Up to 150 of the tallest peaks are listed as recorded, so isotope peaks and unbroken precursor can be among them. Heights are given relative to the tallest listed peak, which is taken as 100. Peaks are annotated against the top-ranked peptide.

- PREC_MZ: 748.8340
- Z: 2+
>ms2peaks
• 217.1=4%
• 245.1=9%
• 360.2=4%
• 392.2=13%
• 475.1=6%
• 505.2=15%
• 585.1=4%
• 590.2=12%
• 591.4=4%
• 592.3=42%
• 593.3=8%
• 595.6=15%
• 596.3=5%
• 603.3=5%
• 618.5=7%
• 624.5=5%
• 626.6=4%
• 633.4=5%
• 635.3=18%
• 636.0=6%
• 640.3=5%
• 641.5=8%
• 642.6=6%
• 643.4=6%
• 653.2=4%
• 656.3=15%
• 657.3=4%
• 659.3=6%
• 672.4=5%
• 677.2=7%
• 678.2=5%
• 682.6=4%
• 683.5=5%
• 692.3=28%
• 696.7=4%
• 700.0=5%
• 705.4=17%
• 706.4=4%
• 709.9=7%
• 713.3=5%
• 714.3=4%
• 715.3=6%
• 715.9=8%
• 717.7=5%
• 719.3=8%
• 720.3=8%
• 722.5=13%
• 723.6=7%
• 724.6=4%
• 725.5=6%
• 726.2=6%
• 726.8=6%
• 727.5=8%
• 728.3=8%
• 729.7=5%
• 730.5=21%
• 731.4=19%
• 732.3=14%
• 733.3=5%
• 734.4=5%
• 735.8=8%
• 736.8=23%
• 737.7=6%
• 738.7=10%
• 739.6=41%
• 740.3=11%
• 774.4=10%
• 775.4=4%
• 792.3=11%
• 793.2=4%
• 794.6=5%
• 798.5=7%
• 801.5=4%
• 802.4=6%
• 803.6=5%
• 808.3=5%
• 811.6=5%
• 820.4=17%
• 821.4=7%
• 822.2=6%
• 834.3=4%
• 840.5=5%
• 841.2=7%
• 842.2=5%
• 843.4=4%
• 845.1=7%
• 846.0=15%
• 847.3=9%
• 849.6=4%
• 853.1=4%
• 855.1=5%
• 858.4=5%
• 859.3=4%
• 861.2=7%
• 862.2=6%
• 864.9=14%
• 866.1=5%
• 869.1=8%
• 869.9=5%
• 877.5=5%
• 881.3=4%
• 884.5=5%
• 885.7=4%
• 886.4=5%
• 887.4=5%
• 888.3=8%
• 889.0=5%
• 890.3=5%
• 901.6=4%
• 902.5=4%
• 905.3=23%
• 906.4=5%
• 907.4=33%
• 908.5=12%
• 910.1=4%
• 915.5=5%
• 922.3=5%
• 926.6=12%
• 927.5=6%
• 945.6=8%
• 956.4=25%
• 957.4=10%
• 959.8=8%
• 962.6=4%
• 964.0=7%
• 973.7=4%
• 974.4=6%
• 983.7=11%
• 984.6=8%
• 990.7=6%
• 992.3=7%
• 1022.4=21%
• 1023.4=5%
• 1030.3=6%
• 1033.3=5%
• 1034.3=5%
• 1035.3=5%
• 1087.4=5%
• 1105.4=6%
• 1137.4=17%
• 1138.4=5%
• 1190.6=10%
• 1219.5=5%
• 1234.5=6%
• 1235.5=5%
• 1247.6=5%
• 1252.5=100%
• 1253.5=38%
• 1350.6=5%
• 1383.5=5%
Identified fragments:
392.2 → y3
505.2 → y4
592.3 → y5
705.4 → y6
820.4 → y7
907.4 → y8
1022.4 → y9
1137.4 → y10
1252.5 → y11
1383.5 → y12
692.3 → y12++
245.1 → b2
360.2 → b3
475.1 → b4
590.2 → b5
677.2 → b6
792.3 → b7
905.3 → b8
992.3 → b9
1105.4 → b10
1219.5 → b11
1350.6 → b12
802.4 → y7-H2O
1234.5 → y11-H2O
887.4 → b8-H2O
974.4 → b9-H2O
1087.4 → b10-H2O
217.1 → a2
739.6 → prec-H2O++
591.4 → b5 13C
593.3 → y5 13C
706.4 → y6 13C
793.2 → b7 13C
821.4 → y7 13C
906.4 → b8 13C
908.5 → y8 13C
1023.4 → y9 13C
1138.4 → y10 13C
1253.5 → y11 13C
Call: IMDDDSDLSLNMK [99%]
PTMs: none
Formula: C60H101N15O25S2
Mass error: +0.0 ppm
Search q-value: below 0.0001

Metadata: This sample is of Magallana gigas origin. Sample conditions: material: gill mitochondria; extract: phosphoprotein-enriched mitochondrial proteins. Protein digestion was performed with trypsin. Fragment m/z values are accurate only to about 0.5.